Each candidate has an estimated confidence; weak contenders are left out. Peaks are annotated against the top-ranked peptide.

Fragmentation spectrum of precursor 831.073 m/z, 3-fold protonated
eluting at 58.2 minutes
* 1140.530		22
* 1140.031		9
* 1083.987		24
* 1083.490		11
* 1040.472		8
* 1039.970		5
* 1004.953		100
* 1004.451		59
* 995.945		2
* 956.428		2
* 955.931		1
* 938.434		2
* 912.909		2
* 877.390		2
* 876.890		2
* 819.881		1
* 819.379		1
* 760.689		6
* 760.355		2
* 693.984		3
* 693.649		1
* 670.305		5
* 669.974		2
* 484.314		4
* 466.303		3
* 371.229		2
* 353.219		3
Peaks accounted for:
466.303	b_5-H2O
484.314	b_5
760.355	y_21(3+)
819.379	y_14(2+)
819.881	y_14(2+) iso1
876.890	y_15(2+)
877.390	y_15(2+) iso1
955.931	y_17(2+)
956.428	y_17(2+) iso1
995.945	y_18-NH3(2+)
1004.451	y_18(2+)
1004.953	y_18(2+) iso1
1039.970	y_19(2+)
1040.472	y_19(2+) iso1
1083.490	y_20(2+)
1083.987	y_20(2+) iso1
1140.031	y_21(2+)
1140.530	y_21(2+) iso1
Possible peptides:
* VIISAPSADAPMFVMGVNHEKYD (confidence 90%)
PTMs: none
Molecular formula: C111H171N27O34S2
Theoretical neutral mass: 2490.1923 Da
Explained intensity: 91%
Backbone bonds with an ion: 7 of 22
Source protein: Glyceraldehyde-3-phosphate dehydrogenase (GAPDH, P04406)
Location: 119-141
Species: Homo sapiens
Termini: one end was not made by the enzyme
Stretches of unproven order: V1-I2, S7-A8, A10-D23

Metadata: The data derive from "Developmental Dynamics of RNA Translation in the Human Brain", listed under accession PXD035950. This one is from Homo sapiens. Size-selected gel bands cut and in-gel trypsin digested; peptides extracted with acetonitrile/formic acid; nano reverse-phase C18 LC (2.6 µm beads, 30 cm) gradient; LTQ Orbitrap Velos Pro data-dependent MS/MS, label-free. The protein sample was treated with trypsin for digestion. MS instrument: LTQ Orbitrap Velos | fragmentation: CID.